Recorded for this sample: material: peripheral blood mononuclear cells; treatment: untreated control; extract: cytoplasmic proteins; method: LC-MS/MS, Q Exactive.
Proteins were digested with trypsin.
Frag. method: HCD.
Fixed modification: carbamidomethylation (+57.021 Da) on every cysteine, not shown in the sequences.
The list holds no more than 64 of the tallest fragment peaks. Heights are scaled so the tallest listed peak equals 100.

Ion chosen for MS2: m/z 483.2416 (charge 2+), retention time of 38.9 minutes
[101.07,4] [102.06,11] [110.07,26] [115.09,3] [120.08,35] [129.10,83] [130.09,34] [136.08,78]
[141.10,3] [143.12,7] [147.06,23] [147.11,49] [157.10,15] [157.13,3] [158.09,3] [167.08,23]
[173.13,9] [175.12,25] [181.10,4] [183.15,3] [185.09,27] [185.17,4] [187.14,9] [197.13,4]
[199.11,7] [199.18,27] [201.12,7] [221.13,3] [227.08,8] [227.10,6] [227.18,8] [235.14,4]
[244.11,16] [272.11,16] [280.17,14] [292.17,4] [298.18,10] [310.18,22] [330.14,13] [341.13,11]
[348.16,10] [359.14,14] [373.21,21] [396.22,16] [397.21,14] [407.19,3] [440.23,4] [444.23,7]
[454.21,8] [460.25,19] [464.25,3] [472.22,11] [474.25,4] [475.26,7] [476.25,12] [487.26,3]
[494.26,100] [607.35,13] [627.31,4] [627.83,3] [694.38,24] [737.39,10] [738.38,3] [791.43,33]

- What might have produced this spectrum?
  [+43.0058]-MPSLPSYK
Match confidence: high

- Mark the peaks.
  y1-H2O	129.10
y1-NH3	130.09
Y immonium	136.08
a1	147.06
y1	147.11
internal-PS-CO	157.10
internal-PS-H2O	167.08
internal-SL-CO	173.13
internal-PS	185.09
internal-SL	201.12
a2	244.11
b2	272.11
internal-PSL-H2O	280.17
y2-H2O	292.17
internal-PSL	298.18
y2	310.18
internal-PSY-H2O	330.14
b3-H2O	341.13
internal-PSY	348.16
b3	359.14
y7 2+	396.22
y3	397.21
a4	444.23
b4-H2O	454.21
b4	472.22
y4-H2O	476.25
y4	494.26
y5	607.35
y6	694.38
y7	791.43